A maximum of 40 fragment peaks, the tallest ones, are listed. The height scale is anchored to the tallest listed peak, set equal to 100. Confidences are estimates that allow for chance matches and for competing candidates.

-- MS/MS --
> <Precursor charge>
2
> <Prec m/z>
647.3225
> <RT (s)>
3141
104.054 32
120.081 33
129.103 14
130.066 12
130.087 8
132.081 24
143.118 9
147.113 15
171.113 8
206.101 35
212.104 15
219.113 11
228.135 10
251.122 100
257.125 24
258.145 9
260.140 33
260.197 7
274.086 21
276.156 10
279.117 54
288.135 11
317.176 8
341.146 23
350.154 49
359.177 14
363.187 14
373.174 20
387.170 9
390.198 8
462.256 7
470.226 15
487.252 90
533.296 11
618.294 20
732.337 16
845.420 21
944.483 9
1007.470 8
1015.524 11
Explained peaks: 104.05 [immonium M]; 120.08 [immonium F]; 129.10 [y1-H2O+]; 130.09 [y1-NH3+]; 143.12 [internal-AV-CO]; 147.11 [y1+]; 171.11 [internal-AV]; 212.10 [internal-PN]; 219.11 [internal-FA]; 228.14 [internal-IN]; 251.12 [a2+]; 258.15 [y2-H2O+]; 276.16 [y2+]; 279.12 [b2+]; 341.15 [internal-PNE]; 350.15 [b3+]; 359.18 [internal-INM]; 373.17 [y3-NH3+]; 390.20 [y3+]; 470.23 [y4-NH3+]; 487.25 [y4+]; 618.29 [y5+]; 732.34 [y6+]; 845.42 [y7+]; 944.48 [y8+]; 1015.52 [y9+]
Best candidate: MFAVINMPNEK - near certain
Modified residues: none
Calculated monoisotopic mass: 1292.6257 Da
Precursor error: +3.7 ppm
Protein: HAMP domain-containing protein (HMPREF9195_01860, A0AA87TEF3)
Observed mass: 1292.630 Da
Another precursor seems to contribute: TWEDMVAVSEK (2+, m/z 647.81): 288.14 [b2+]; 363.19 [y3+]; 462.26 [y4+]; 533.30 [y5+]; 1007.47 [y9+]

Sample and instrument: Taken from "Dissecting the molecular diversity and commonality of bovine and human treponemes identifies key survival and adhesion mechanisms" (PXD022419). Cell pellets lysed in SDS/DTT with heating and sonication, FASP digestion with trypsin, desalted; nanoLC on a 50 cm C18 column with a 90 min gradient; Q Exactive data-dependent top-10 HCD. Sample conditions: material: cell pellet. Cleaved with trypsin. Acquired on Q Exactive.